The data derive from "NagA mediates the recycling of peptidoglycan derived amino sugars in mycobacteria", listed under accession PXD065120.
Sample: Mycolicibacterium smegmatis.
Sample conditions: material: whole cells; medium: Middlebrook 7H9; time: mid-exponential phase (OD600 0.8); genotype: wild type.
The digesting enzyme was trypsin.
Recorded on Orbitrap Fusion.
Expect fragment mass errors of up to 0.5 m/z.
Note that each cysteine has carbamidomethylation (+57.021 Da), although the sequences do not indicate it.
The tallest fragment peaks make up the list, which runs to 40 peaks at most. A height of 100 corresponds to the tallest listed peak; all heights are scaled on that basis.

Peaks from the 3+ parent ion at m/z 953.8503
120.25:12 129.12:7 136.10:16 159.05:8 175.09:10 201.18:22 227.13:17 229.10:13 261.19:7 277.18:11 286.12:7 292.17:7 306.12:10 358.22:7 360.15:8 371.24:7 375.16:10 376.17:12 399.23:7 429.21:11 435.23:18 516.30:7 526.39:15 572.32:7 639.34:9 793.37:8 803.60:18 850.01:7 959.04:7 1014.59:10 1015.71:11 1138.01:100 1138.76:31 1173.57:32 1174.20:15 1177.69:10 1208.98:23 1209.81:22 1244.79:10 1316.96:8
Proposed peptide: DLGSAAAPFNAFLIAQGLETLSLRVER
Confidence: 90%
Modifications: none
Molecular formula: C128H207N35O39
Mass error: +0.0 ppm
Protein: O-acetylhomoserine sulfhydrylase (MSMEG_1652, A0QSZ1)
Residues: 274-300
Taxon: Mycolicibacterium smegmatis
Precursor neutral mass: 2858.529 Da
Ion assignments:
120.25 12 F immonium
129.12 7 ?
136.10 16 ?
159.05 8 ?
175.09 10 y1
201.18 22 a2
227.13 17 ?
229.10 13 b2
261.19 7 ?
277.18 11 ?
286.12 7 ?
292.17 7 ?
306.12 10 ?
358.22 7 ?
360.15 8 ?
371.24 7 ?
375.16 10 ?
376.17 12 ?
399.23 7 ?
429.21 11 ?
435.23 18 ?
516.30 7 ?
526.39 15 ?
572.32 7 ?
639.34 9 y17+++
793.37 8 y14++
803.60 18 ?
850.01 7 ?
959.04 7 y17++
1014.59 10 ?
1015.71 11 y18++
1138.01 100 y20++
1138.76 31 ?
1173.57 32 y21++
1174.20 15 ?
1177.69 10 ?
1208.98 23 y22++
1209.81 22 ?
1244.79 10 ?
1316.96 8 ?